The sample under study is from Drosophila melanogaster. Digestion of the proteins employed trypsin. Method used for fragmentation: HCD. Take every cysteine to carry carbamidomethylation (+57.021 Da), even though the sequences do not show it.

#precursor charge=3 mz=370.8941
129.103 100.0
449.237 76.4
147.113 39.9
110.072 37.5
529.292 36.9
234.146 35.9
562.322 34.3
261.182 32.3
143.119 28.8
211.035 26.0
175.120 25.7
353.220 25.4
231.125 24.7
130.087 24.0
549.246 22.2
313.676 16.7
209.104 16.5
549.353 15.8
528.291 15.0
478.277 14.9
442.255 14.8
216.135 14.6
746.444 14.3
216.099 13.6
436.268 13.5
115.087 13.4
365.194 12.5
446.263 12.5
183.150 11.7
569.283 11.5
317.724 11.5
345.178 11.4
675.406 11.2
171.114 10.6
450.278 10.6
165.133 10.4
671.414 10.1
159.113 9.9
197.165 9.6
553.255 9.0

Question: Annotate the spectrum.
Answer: 129.103 (y1-H2O), 449.237 (y4), 147.113 (y1), 110.072 (imm H), 234.146 (y2), 562.322 (y5), 130.087 (y1-NH3), 549.353 (b5), 442.255 (y8²⁺), 216.135 (y2-H2O), 746.444 (y7), 436.268 (b4), 345.178 (y3-NH3), 675.406 (y6)

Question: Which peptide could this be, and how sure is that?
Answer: VKHALISQSK, probability 0.99

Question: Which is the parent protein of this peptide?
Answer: Succinate--CoA ligase [ADP/GDP-forming] subunit alpha, mitochondrial (Scsalpha1, Q94522), residues 137 to 146.